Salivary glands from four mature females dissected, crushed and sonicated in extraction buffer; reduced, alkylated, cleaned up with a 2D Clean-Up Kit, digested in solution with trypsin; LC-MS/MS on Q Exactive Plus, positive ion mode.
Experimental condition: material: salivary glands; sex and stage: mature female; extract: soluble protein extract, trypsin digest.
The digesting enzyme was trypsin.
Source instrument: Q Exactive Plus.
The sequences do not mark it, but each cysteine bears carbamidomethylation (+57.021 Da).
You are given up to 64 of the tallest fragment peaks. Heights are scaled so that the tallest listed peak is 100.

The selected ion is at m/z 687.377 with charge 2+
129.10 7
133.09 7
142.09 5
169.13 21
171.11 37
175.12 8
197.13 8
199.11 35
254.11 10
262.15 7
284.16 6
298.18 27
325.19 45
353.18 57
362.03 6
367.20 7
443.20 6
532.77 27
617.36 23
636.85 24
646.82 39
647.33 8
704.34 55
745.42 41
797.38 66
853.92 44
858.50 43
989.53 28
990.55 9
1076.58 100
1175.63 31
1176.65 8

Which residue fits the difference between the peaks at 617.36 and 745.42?
The two peaks differ by 128.06; this matches glutamine (Q), residue mass 128.06.

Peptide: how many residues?
The peptide is 12 residues long.

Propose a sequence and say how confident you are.
TPVSMLQELLSR 0.99

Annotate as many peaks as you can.
- y1, 175.12
- y2, 262.15
- y5, 617.36
- y6, 745.42
- y7, 858.50
- y9, 1076.58
- y11²⁺, 636.85
- b2, 199.11
- b3, 298.18
- b4-H2O, 367.20
- a2, 171.11
- int PV-CO, 169.13
- int PV, 197.13
- int PVS, 284.16